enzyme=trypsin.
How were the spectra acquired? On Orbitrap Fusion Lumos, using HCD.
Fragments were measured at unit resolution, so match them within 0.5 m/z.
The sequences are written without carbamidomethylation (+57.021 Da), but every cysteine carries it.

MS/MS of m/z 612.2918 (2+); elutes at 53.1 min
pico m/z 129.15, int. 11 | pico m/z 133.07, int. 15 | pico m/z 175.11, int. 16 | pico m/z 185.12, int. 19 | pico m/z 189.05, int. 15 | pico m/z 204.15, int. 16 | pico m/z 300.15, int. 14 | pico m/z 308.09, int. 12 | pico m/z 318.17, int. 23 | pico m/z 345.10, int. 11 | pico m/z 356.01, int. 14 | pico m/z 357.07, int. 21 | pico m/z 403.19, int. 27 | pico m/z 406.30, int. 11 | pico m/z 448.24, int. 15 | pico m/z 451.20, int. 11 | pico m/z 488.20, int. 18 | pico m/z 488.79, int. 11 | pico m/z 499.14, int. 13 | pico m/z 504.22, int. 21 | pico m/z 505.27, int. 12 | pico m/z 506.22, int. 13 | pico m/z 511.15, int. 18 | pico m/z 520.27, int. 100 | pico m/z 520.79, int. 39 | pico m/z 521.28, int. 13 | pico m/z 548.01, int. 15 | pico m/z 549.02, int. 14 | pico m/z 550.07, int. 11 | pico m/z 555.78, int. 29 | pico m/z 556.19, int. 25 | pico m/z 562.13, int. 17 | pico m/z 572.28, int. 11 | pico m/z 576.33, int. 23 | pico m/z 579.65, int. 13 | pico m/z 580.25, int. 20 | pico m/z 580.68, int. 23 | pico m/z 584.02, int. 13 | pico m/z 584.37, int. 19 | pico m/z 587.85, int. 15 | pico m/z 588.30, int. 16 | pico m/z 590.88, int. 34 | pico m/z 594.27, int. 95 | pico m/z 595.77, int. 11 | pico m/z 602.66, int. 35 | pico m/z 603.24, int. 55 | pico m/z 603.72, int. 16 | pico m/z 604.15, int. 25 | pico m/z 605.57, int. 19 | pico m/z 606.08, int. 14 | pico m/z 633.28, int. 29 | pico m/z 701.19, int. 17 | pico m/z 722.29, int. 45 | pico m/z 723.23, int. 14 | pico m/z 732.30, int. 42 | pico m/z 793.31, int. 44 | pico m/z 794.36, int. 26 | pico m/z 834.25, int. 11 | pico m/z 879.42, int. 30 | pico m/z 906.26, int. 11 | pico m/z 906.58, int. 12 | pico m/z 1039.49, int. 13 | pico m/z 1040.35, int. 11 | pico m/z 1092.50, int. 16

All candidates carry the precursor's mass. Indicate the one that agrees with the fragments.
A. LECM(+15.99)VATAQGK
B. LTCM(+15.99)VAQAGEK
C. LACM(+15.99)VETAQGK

Candidate C, LACM(+15.99)VETAQGK.

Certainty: almost certain, 99%
Ions assigned: 129.15: y1-H2O+; 185.12: b2+; 204.15: y2+; 345.10: b3+; 403.19: y4+; 504.22: y5+; 520.27: y9++; 555.78: y10++; 603.24: prec-H2O++; 633.28: y6+; 732.30: y7+; 879.42: y8+; 1039.49: y9+; 1040.35: y9+ isotope